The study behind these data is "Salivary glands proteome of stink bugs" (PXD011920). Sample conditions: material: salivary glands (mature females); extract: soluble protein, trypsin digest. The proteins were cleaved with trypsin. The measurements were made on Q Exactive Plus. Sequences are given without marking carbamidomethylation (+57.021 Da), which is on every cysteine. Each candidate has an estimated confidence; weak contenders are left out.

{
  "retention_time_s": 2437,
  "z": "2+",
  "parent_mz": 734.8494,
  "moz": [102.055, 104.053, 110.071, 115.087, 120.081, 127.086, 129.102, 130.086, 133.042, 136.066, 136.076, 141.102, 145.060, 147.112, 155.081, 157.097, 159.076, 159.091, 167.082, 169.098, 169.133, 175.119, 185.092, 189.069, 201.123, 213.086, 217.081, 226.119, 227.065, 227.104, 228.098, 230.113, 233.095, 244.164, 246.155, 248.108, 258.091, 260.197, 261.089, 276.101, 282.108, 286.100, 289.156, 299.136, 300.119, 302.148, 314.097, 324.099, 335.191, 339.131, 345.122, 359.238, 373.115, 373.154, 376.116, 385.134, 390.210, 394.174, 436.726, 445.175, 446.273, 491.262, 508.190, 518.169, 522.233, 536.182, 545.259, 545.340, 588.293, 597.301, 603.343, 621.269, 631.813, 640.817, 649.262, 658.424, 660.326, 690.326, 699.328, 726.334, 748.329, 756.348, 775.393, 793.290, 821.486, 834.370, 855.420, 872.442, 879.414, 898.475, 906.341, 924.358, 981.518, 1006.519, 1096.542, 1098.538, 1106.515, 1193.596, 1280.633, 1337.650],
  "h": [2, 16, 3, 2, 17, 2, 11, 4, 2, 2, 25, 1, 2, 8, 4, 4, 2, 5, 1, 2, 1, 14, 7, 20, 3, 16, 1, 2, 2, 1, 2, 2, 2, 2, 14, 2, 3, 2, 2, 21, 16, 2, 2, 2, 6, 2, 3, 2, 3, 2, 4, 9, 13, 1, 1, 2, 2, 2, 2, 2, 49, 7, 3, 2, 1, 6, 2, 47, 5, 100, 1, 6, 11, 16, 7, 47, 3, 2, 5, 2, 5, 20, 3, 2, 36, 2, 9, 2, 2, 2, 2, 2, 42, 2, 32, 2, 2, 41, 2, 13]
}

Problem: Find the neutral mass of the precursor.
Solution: Applying (m/z − 1.00728) × 2 yields 1467.684 Da.

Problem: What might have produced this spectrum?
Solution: MGSPDCYLVSLAR
Confidence in the match: 99%

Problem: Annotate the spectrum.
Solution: 104.053: imm M; 133.042: imm C(cam); 136.076: imm Y; 145.060: int. GS; 157.097: int. SP-CO; 167.082: int. SP-H2O; 175.119: y1+; 185.092: int. SP; 189.069: b2+; 201.123: int. SL; 213.086: int. PD; 246.155: y2+; 248.108: a3+; 258.091: b3-H2O+; 276.101: b3+; 282.108: int. SPD-H2O; 300.119: int. SPD; 324.099: int. CY; 359.238: y3+; 373.115: int. PDC; 373.154: b4+; 446.273: y4+; 491.262: y8++; 536.182: int. PDCY; 545.340: y5+; 588.293: y10-H2O++; 597.301: y10++; 631.813: y11-H2O++; 640.817: y11++; 649.262: int. PDCYL; 658.424: y6+; 660.326: y12-H2O++; 726.334: precursor-NH3++; 748.329: int. PDCYLV; 821.486: y7+; 906.341: b8-H2O+; 924.358: b8+; 981.518: y8+; 1096.542: y9+; 1193.596: y10+; 1280.633: y11+; 1337.650: y12+

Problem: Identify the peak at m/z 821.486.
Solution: The ion y7+ accounts for m/z 821.486: the last 7 residues (YLVSLAR), charge 1+.

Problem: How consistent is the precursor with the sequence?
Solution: The deviation from the calculated m/z of 734.8498 is -0.5 ppm.